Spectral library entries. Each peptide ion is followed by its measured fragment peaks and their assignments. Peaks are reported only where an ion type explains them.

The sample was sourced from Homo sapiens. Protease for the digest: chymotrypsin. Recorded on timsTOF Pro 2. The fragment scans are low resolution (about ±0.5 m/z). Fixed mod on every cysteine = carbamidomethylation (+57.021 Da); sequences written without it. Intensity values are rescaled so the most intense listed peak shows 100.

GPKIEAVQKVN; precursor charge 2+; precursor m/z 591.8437
BEGIN PEAKS
283.21	20% "b3+";
360.25	23% "y3+";
368.30	21% "a4+";
378.28	14% "b4-H2O+";
396.29	58% "b4+";
397.29	11% "b4+ isotope";
476.31	8% "b9++";
488.31	22% "y4+";
525.32	8% "b5+";
525.84	100% "b10++";
582.86	12% "precursor-H2O++";
587.37	13% "y5+";
596.36	17% "b6+";
597.37	7% "b6+ isotope";
658.40	31% "y6+";
659.41	10% "y6+ isotope";
695.43	41% "b7+";
696.43	20% "b7+ isotope";
770.42	9% "y7-NH3+";
787.44	76% "y7+";
788.44	33% "y7+ isotope";
823.47	52% "b8+";
824.47	23% "b8+ isotope";
900.52	28% "y8+";
951.55	18% "b9+"
END PEAKS
Chance of being right: 99%

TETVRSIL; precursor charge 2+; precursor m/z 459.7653
BEGIN PEAKS
203.14	9% "a2+";
231.13	6% "b2+";
450.79	3% "precursor-H2O++";
488.34	9% "y4+";
489.35	4% "y4+ isotope";
587.41	14% "y5+";
588.38	3% "y5+ isotope";
646.37	5% "a6+";
656.35	4% "b6-H2O+";
670.44	2% "y6-H2O+";
674.36	11% "b6+";
675.36	6% "b6+ isotope";
688.45	100% "y6+";
759.45	3% "a7+";
787.44	9% "b7+";
788.44	2% "b7+ isotope";
799.47	7% "y7-H2O+";
817.49	20% "y7+";
818.49	7% "y7+ isotope"
END PEAKS
Chance of being right: 99%

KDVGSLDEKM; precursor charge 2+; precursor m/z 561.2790
BEGIN PEAKS
278.19	14% "y2+";
315.23	9% "a3+";
343.22	16% "b3+";
407.22	11% "y3+";
487.28	21% "b5+";
522.25	31% "y4+";
552.30	33% "precursor-H2O++";
600.35	24% "b6+";
635.40	9% "y5+";
697.37	23% "b7-H2O+";
715.38	90% "b7+";
716.38	44% "b7+ isotope";
779.37	61% "y7+";
780.38	15% "y7+ isotope";
826.41	20% "b8-H2O+";
844.41	100% "b8+";
845.41	24% "b8+ isotope";
878.43	54% "y8+";
993.45	43% "y9+"
END PEAKS
Chance of being right: 99%

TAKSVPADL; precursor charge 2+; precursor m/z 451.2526
BEGIN PEAKS
284.16	50% "b3-NH3+";
301.22	20% "b3+";
370.24	24% "b4-H2O+";
388.25	14% "b4+";
397.24	11% "y4-H2O+";
415.25	36% "y4+";
469.30	100% "b5-H2O+";
487.32	70% "b5+";
488.34	9% "b5+ isotope";
584.38	13% "b6+";
637.39	32% "b7-H2O+";
655.39	87% "b7+";
729.43	45% "y7+";
730.43	10% "y7+ isotope";
752.40	17% "b8-H2O+";
770.41	88% "b8+";
771.41	44% "b8+ isotope";
800.46	9% "y8+"
END PEAKS
Chance of being right: 98%